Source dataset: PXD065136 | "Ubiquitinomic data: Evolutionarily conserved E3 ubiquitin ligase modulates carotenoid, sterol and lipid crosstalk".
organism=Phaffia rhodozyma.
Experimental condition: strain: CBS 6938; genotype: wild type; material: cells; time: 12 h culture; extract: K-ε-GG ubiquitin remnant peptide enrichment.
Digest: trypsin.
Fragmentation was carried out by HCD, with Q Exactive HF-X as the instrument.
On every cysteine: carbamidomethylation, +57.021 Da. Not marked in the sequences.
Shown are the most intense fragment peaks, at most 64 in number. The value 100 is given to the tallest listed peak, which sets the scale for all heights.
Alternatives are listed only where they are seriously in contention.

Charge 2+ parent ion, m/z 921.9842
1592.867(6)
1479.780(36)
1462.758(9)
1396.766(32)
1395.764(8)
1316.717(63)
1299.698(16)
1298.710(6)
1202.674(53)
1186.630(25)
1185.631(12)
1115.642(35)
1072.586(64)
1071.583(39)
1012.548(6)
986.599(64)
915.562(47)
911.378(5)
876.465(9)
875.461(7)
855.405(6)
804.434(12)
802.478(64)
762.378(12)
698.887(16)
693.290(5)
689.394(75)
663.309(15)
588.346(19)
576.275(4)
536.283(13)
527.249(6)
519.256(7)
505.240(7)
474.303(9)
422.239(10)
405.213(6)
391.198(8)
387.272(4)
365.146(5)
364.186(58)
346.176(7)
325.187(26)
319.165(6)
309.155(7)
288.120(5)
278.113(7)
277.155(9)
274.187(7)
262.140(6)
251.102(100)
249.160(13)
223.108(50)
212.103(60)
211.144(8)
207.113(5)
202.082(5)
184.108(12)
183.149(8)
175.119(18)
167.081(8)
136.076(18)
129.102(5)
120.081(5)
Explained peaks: 251.102 b(2); 689.394 y(6); 986.599 y(9); 802.478 y(7); 1316.717 y(12); 364.186 b(3); 1202.674 y(11); 223.108 a(2); 915.562 y(8); 1479.780 y(13); 1115.642 y(10); 588.346 y(5); 136.076 imm Y; 175.119 y(1); 1299.698 y(12)-NH3; 249.160 int YL-CO; 277.155 int YL; 474.303 y(4); 1462.758 y(13)-NH3; 391.198 int LYN; 274.187 y(2); 278.113 int YN; 346.176 b(3)-H2O; 1298.710 y(12)-H2O; 527.249 b(4); 1592.867 y(14); 202.082 int NS; 911.378 b(8)-NH3; 365.146 int YNS; 288.120 int SEA; 387.272 y(3)
Candidate: SYLYNSEALITNSLVR
Confidence in the match: almost certain
PTMs: none | Chemical formula: C82H131N21O27 | Calculated mass: 1841.9523 Da | Error: +0.8 ppm | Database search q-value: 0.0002 | Order not fixed by the main ion series: S1-Y2